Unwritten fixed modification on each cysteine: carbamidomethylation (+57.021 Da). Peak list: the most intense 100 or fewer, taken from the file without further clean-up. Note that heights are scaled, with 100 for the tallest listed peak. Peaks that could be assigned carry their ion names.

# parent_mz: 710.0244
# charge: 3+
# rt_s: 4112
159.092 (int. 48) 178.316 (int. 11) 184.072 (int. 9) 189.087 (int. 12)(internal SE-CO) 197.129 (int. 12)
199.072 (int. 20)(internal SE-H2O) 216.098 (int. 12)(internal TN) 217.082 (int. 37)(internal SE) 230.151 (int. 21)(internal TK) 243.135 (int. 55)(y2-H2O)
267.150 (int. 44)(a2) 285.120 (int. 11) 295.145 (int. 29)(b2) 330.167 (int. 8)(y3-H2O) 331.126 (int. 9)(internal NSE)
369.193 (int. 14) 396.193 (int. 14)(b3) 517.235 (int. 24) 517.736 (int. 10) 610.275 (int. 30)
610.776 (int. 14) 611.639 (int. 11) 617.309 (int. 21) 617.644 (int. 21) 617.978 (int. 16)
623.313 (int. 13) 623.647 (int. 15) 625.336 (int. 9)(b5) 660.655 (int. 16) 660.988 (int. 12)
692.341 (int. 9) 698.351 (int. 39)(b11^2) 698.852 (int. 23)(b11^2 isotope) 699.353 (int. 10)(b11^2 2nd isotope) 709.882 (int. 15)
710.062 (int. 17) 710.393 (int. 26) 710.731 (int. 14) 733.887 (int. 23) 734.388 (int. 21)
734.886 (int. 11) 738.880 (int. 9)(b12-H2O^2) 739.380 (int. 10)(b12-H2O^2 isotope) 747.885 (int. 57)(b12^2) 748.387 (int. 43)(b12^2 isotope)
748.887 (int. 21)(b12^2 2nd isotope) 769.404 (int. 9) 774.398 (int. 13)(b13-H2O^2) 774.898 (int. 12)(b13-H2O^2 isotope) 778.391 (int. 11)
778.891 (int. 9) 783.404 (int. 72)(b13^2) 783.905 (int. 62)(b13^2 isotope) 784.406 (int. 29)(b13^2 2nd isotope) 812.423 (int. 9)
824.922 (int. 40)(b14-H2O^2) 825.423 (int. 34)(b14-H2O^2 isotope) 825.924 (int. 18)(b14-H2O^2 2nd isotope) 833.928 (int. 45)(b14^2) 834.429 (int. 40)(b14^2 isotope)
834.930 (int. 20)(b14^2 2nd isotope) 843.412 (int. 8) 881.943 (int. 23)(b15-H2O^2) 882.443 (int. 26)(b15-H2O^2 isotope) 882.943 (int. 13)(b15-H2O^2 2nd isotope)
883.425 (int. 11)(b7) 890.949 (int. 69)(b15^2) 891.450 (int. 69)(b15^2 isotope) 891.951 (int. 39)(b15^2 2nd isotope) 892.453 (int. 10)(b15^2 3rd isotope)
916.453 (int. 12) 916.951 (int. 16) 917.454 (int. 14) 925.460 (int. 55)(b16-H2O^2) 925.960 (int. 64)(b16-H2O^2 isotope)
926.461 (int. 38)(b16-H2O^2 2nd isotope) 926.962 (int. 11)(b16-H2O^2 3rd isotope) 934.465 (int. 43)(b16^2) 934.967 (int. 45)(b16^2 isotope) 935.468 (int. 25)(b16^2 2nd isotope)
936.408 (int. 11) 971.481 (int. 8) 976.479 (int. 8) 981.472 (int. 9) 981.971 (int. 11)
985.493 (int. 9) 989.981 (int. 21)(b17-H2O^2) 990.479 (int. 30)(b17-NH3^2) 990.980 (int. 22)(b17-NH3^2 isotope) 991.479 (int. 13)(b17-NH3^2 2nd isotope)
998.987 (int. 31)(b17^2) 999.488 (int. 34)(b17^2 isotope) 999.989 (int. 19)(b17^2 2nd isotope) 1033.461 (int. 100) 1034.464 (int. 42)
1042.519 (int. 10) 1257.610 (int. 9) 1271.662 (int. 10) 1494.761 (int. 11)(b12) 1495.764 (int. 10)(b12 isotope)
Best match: FFTKTEELNREVATNSEL
Probability: 99%
PTMs: none; Molecular formula: C93H146N24O33; Theoretical neutral mass: 2127.0484 Da; Mass error: +1.4 ppm; Share of listed intensity explained: 68%; Bond coverage: 11 of 17; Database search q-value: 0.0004; Source protein: Keratin, type I cytoskeletal 14 (KRT14, P02533)

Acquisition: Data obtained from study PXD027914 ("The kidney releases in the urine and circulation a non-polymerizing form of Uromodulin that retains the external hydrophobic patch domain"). The material is from Homo sapiens. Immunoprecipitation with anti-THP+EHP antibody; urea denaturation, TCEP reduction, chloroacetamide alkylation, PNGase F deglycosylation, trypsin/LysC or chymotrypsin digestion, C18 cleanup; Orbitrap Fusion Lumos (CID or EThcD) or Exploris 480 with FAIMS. The sample: method: Orbitrap Fusion Lumos, chymotrypsin digest, EThcD. Digested with chymotrypsin. The spectra were recorded with HCD fragmentation.